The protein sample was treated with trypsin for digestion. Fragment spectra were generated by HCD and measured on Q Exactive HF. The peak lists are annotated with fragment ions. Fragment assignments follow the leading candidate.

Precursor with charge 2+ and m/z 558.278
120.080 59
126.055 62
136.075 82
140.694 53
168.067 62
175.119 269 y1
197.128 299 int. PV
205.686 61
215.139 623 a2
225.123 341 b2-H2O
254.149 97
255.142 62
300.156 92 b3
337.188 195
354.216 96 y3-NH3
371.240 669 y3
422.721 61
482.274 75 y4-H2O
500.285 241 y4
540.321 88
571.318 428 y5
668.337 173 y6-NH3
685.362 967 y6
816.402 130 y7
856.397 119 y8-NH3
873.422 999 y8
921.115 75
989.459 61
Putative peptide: ELGMNAEPVR
Probability: 99%
Theoretical neutral mass: 1114.5441 Da | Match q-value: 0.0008